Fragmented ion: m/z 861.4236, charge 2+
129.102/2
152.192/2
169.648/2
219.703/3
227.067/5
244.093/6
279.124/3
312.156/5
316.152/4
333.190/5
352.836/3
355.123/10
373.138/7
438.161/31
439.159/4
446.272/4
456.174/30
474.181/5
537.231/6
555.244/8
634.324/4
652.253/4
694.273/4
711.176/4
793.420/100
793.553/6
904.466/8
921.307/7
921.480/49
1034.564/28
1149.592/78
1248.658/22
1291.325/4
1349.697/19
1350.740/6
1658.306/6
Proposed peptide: EDQTVDIQPSYLTGR, almost certain, 99%
Formula: C73H116N20O28
Calculated monoisotopic mass: 1720.8268 Da
Mass error: +3.4 ppm
Backbone bonds with an ion: 8 of 14
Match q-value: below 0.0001
Species: Mus musculus
Order not shown by the fragments: E1-Q3, P9-Y11, T13-R15
Fragment matches:
793.42: y7
1149.59: y10
921.48: y8
456.17: b4-H2O
1034.56: y9
1248.66: y11
1349.70: y12
355.12: b3-H2O
555.24: b5-H2O
373.14: b3
244.09: int. DQ
474.18: b4
227.07: b2-H2O
333.19: y3
446.27: y4
316.15: int. TVD

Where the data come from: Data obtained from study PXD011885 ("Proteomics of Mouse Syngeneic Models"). The biological source of the sample is Mus musculus. Lysis in 100 mM sodium carbonate; 20,000 g pellet as membrane fraction solubilised in RIPA; FASP digestion with trypsin/LysC; nano-LC C18 EASY-Spray column on Q Exactive, label-free (LFQ). Sample details: strain: RENCA; tumor type: renal cancer; extract: membrane-enriched fraction. Digestion protease: trypsin. Fragmentation by HCD; spectra measured on Q Exactive.